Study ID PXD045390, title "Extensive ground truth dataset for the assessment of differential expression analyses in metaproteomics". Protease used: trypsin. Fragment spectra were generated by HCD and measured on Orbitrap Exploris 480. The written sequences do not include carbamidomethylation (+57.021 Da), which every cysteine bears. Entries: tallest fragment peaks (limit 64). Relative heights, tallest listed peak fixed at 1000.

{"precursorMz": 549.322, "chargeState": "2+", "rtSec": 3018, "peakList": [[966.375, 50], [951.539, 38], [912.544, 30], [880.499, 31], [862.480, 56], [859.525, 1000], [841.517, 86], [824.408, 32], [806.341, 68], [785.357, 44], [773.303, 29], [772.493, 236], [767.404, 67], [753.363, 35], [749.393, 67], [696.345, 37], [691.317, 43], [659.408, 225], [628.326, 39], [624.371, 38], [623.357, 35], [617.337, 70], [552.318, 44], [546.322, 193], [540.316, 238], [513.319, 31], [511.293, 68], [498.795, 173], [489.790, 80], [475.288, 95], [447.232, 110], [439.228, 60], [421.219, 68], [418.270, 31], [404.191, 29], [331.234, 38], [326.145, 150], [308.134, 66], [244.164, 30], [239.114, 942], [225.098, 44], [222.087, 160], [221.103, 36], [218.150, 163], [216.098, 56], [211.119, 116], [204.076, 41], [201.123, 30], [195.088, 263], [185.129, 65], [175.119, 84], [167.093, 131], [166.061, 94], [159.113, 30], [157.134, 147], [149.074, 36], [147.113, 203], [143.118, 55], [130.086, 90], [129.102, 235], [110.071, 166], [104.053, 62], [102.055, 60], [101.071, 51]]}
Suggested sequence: THSLLAGSLAK, 99%
PTMs: none | Formula: C48H84N14O15 | Calculated mass: 1096.6241 Da | Backbone bonds with an ion: 10 of 10 | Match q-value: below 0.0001
Marked peaks: 110.071 imm(H), 129.102 y_1-H2O, 130.086 y_1-NH3, 147.113 y_1, 157.134 LA-CO internal, 185.129 LA internal, 201.123 y_2-NH3, 211.119 a_2, 216.098 AGS internal, 218.150 y_2, 221.103 b_2-H2O, 225.098 HS internal, 239.114 b_2, 308.134 b_3-H2O, 326.145 b_3, 331.234 y_3, 418.270 y_4, 421.219 b_4-H2O, 439.228 b_4, 475.288 y_5, 489.790 y_10-H2O 2+, 498.795 y_10 2+, 540.316 p-H2O 2+, 546.322 y_6, 552.318 b_5, 623.357 b_6, 659.408 y_7, 749.393 b_8-H2O, 767.404 b_8, 772.493 y_8, 841.517 y_9-H2O, 859.525 y_9, 862.480 b_9-H2O